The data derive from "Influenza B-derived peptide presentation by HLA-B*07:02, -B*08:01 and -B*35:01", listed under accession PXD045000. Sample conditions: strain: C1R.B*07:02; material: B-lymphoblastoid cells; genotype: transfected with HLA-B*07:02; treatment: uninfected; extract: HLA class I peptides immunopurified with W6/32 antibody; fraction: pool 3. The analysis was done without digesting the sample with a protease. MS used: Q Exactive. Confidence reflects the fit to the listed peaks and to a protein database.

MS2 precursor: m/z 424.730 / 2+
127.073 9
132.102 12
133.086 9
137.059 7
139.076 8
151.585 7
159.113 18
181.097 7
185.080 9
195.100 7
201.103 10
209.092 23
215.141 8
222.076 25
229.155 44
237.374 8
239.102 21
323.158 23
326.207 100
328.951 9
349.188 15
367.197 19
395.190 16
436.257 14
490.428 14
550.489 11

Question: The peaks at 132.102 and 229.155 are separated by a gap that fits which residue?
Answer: The peaks are 97.053 apart, matching proline (P) with residue mass 97.053.

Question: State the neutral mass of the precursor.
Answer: (m/z − 1.00728) × 2 = 847.445 Da.

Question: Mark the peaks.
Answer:
132.102  y1
229.155  y2
326.207  y3
209.092  b2
395.190  b4
436.257  y4-H2O
181.097  a2
367.197  a4

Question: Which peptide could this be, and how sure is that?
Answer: [Gln->pyro-Glu]-QPSVQPPL
Chance of being right: 0.99

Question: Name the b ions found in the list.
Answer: b2 and b4.

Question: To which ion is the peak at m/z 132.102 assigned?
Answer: m/z 132.102 is y1: the last residue (L), charge 1+.

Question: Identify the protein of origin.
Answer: Filamin-A (FLNA, P21333), residues 1745 to 1752.

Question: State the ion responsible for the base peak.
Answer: You are looking at y3 at m/z 326.207, which corresponds to the last 3 residues (PPL), charge 1+.